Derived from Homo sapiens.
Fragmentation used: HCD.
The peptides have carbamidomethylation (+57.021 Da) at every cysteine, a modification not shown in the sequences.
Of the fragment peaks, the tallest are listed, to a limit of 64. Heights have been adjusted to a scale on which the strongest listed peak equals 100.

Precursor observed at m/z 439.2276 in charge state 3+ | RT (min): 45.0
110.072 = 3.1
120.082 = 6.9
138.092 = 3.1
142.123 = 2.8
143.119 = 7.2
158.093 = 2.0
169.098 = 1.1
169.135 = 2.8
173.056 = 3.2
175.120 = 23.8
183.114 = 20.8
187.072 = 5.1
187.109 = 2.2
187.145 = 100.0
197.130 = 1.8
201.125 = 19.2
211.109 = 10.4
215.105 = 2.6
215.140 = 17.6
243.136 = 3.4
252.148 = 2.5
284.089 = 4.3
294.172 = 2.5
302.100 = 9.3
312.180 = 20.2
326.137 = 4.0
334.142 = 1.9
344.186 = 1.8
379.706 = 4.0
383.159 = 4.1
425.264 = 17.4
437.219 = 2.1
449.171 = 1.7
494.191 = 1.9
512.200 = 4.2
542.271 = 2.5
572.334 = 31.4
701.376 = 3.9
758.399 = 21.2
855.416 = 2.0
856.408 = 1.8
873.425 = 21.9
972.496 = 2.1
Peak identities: a2+ (187.145), y4+ (572.334), y1+ (175.120), y7+ (873.425), y6+ (758.399), y2+ (312.180), b2+ (215.140), y3+ (425.264), int DGE (302.100), Imm-F (120.082), int GE (187.072), int DGE-H2O (284.089), y6++ (379.706), y5+ (701.376), int LE (243.136), int DG (173.056), Imm-H (110.072), int VD (215.105), y9-H2O++ (542.271), int VD-CO (187.109), y7++ (437.219), y8+ (972.496), y7-H2O+ (855.416), y1-NH3+ (158.093), int GEF (334.142), b3+ (344.186), y7-NH3+ (856.408), b2-H2O+ (197.130), int DGEF (449.171)
Suggested sequence: TLEVDGEFLHR
Confidence: 99%
Monoisotopic mass: 1314.6568 Da
Mass error: +3.2 ppm
Cleavages seen: 9 of 10
Neutral mass: 1314.661 Da